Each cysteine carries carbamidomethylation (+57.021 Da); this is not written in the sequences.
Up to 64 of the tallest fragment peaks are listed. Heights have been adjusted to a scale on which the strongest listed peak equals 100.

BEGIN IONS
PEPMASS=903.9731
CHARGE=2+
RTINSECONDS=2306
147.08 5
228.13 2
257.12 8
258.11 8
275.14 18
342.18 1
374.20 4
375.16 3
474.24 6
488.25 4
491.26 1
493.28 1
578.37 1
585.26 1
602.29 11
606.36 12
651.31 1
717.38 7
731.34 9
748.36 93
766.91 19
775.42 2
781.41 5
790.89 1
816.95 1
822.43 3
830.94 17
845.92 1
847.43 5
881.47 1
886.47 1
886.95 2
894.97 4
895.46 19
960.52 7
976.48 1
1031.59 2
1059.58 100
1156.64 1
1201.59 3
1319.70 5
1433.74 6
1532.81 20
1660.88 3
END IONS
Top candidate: LLEHLPQEVPYNVQQ, 99%
Calculated monoisotopic mass: 1805.9312 Da
Precursor mass error: +0.2 ppm
Share of listed intensity explained: 96%
Bond coverage: 11 of 14
Peak assignments: y1 at 147.08 | y2 at 275.14 | y3 at 374.20 | y4 at 488.25 | y5 at 651.31 | y6 at 748.36 | y7 at 847.43 | y8 at 976.48 | y10 at 1201.59 | y13++ at 790.89 | b4 at 493.28 | b5 at 606.36 | b8 at 960.52 | b9 at 1059.58 | b10 at 1156.64 | b11 at 1319.70 | b12 at 1433.74 | b12++ at 717.38 | b13 at 1532.81 | b13++ at 766.91 | b14 at 1660.88 | b14++ at 830.94 | y2-H2O at 257.12 | y2-NH3 at 258.11 | y6-NH3 at 731.34 | b14-NH3++ at 822.43 | a5 at 578.37 | a9 at 1031.59 | parent-H2O++ at 894.97 | parent-NH3++ at 895.46 | int(VQ) at 228.13 | int(NVQ) at 342.18 | int(PYN) at 375.16 | int(VPYN) at 474.24 | int(PYNVQ) at 602.29

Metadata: Recorded for this sample: run type: standard. The fragments were produced by HCD. Material: synthetic peptides.